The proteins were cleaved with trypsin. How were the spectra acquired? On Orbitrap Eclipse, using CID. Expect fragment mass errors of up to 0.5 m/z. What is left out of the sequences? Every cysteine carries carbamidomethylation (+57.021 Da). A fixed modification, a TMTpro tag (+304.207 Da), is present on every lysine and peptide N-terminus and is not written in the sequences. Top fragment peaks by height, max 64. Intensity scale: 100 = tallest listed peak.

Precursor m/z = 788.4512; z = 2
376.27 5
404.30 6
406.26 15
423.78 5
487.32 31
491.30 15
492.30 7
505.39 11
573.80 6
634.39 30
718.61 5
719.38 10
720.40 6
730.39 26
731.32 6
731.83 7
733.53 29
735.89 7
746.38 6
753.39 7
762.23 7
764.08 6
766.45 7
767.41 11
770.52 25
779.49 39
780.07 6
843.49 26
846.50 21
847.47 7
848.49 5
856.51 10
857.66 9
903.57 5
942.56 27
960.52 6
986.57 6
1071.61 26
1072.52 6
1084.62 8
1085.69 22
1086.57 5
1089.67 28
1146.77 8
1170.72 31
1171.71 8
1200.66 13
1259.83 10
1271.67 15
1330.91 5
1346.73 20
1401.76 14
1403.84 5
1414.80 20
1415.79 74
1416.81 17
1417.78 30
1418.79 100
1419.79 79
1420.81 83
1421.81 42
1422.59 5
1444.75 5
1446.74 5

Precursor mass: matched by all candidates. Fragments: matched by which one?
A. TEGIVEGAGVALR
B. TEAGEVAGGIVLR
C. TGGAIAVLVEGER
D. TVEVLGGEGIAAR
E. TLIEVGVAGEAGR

(D)

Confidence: 99%
Peaks accounted for:
y5: 487.32
y8: 730.39
y9: 843.49
y10: 942.56
y11: 1071.61
y12: 1170.72
b1: 406.26
b2: 505.39
b3: 634.39
b4: 733.53
b5: 846.50
b6: 903.57
b7: 960.52
b8: 1089.67
b9: 1146.77
b10: 1259.83
b11: 1330.91
b12: 1401.76
p-H2O++: 779.49
y8 isotope: 731.32
b5 isotope: 847.47
y11 isotope: 1072.52
y12 isotope: 1171.71